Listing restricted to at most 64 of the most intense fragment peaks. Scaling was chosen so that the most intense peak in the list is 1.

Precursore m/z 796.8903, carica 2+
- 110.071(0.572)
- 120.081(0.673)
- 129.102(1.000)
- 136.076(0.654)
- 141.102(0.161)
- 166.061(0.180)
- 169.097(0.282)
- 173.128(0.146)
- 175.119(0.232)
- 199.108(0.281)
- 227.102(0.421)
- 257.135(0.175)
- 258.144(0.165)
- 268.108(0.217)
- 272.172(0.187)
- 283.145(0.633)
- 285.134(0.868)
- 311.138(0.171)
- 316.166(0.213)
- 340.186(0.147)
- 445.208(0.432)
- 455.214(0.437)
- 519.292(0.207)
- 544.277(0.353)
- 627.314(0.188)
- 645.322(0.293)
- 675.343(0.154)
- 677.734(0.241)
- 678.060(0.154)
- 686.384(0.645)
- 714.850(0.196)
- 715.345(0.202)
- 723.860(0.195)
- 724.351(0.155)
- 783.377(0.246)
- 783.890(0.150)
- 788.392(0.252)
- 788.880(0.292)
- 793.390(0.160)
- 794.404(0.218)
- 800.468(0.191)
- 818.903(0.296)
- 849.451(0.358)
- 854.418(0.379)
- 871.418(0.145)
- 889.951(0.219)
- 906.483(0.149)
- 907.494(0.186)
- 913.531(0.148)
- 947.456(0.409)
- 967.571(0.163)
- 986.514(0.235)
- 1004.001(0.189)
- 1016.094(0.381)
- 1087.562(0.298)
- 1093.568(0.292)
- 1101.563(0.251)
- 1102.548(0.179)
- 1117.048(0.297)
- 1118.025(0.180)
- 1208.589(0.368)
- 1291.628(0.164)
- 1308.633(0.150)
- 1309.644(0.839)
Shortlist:
#1 FHTDWLNMIYPR - 0.90
Elemental formula: C75H105N19O18S; Calculated monoisotopic mass: 1591.7606 Da; Error: +3.4 ppm; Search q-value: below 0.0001; From protein: site-specific DNA-methyltransferase (adenine-specific) (Amuc_1521, B2ULF5); Position in protein: 177-188; Species: Akkermansia muciniphila; Stretches of unproven order: F1-H2, T3-W5, N7-Y10
Interpreted peaks:
- y1, 175.119
- y2, 272.172
- y6, 793.390
- y7, 906.483
- y10, 1308.633
- b2, 285.134
- y10-NH3, 1291.628
- y11-NH3++, 714.850
- a2, 257.135
- imm. H, 110.071
- imm. F, 120.081
- imm. Y, 136.076
- y11-NH3++ 13C, 715.345

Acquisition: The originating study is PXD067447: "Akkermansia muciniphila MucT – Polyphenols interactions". The sample comes from Akkermansia muciniphila ATCC BAA-835. Experimental condition: strain: MucT (ATCC BAA-835); material: cells; medium: basal medium; treatment: vehicle control; time: 12 h. Digestion was done with trypsin. Data were collected with HCD fragmentation on Orbitrap Exploris 480.